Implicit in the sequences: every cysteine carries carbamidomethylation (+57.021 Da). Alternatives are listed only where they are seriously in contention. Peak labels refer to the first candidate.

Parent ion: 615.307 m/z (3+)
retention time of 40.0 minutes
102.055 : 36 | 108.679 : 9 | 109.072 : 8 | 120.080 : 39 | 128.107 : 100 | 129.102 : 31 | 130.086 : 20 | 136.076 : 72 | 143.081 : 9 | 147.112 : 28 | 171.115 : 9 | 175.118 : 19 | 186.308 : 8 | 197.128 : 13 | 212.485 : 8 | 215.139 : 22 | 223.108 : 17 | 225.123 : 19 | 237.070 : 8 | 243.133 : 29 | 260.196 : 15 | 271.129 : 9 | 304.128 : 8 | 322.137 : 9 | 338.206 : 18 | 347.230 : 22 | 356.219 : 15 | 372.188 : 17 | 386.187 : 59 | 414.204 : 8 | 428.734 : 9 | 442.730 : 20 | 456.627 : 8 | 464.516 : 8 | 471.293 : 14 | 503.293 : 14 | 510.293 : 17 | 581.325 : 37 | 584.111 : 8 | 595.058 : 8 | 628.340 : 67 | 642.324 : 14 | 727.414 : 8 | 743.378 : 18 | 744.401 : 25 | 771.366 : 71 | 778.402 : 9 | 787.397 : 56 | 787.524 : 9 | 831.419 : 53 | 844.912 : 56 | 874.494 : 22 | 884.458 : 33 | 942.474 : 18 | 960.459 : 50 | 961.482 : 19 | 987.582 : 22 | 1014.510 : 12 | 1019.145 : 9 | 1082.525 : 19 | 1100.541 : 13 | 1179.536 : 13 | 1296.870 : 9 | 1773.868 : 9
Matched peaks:
mz,ion
147.11,y1
260.20,y2
347.23,y3
510.29,y4
581.33,y5
744.40,y6
831.42,y7
960.46,y8
787.40,y13²⁺
844.91,y14²⁺
271.13,b2
642.32,b5
771.37,b6
386.19,b6²⁺
884.46,b7
442.73,b7²⁺
1100.54,b9
129.10,y1-H2O
130.09,y1-NH3
942.47,y8-H2O
778.40,y13-H2O²⁺
1082.53,b9-H2O
128.11,a1
243.13,a2
102.06,Imm-E
136.08,Imm-Y
Candidate peptides:
- [Acetyl]-IDTRNELESYAYSLK: 99%
Modified residues: acetylation on the N-terminus | Theoretical neutral mass: 1842.9000 Da | Share of listed intensity explained: 62% | From protein: Endoplasmic reticulum chaperone BiP (HSPA5, P11021) | Residues: 559-573 | Protein's organism: Homo sapiens | Precursor neutral mass: 1842.899 Da

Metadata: Sample species: Homo sapiens. Protease for the digest: trypsin. Fragmentation mode: HCD.